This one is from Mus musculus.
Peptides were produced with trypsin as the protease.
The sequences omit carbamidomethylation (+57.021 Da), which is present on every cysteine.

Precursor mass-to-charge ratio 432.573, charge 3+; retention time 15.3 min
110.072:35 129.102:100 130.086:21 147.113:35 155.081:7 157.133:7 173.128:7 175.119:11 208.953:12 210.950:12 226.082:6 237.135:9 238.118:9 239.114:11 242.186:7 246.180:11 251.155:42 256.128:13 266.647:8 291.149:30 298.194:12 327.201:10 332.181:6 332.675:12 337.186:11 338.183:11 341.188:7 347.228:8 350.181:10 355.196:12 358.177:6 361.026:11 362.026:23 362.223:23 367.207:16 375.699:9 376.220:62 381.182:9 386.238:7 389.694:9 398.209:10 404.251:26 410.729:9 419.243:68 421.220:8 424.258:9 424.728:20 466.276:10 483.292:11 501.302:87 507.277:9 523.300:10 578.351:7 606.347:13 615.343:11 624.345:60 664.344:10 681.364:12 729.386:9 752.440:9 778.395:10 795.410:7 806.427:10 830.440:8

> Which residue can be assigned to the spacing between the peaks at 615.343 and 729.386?
It works out to 114.043, which fits asparagine (N) (residue mass 114.043).

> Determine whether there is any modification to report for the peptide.
No, none.

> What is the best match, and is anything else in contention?
KTHVTNNPGTVK
Confidence: almost certain
Alternative assignments: none close

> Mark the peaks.
- 129.102: y1-18
- 501.302: y5
- 251.155: y5^2+
- 147.113: y1
- 110.072: imm. H
- 404.251: y4
- 130.086: y1-17
- 367.207: b3
- 256.128: internal PGT
- 332.675: b6-17^2+
- 355.196: internal PGTV
- 681.364: b6
- 338.183: internal THV
- 615.343: y6
- 246.180: y2
- 483.292: y5-18
- 398.209: b7^2+
- 350.181: b3-17
- 664.344: b6-17
- 466.276: b4
- 238.118: internal PGT-18
- 729.386: y7
- 389.694: b7-17^2+
- 347.228: y3
- 830.440: y8
- 386.238: y4-18
- 795.410: b7
- 341.188: b6^2+
- 332.181: b6-18^2+